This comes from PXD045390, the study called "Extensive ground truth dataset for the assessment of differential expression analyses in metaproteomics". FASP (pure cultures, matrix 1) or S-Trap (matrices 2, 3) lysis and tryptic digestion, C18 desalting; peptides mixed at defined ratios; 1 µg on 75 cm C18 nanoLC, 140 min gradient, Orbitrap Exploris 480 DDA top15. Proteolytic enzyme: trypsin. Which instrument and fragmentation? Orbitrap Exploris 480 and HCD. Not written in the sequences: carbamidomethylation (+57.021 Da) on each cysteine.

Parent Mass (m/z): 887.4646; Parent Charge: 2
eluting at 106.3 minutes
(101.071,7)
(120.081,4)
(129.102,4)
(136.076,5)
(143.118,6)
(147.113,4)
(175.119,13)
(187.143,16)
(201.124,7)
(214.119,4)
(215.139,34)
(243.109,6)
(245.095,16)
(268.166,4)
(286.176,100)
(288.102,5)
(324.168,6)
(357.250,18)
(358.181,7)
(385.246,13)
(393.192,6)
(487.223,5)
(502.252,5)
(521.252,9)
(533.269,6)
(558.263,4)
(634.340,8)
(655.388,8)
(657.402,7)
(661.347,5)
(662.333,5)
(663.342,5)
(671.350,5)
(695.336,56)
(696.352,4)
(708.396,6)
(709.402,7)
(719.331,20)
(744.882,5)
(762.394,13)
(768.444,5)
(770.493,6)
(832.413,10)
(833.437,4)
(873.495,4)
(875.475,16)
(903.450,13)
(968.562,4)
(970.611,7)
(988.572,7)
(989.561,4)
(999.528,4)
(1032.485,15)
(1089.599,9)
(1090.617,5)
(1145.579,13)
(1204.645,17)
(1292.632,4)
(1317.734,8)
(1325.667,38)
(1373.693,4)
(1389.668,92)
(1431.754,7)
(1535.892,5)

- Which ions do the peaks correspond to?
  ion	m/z
y1	175.119
a2	187.143
b2	215.139
internal PM[+15.9949]	245.095
b3-H2O	268.166
b3	286.176
a4	357.250
internal PM[+15.9949]I	358.181
b4	385.246
internal PM[+15.9949]IE	487.223
y5	533.269
y13-CH4SO++	663.342
y13++	695.336
y7	719.331
y8	832.413
y9	903.450
y10	1032.485
y11	1145.579
y13-CH4SO	1325.667
y13	1389.668

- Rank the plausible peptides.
  TLAVPM[+15.9949]IEALGESGVDR
How sure: 90%

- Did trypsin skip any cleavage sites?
  Zero.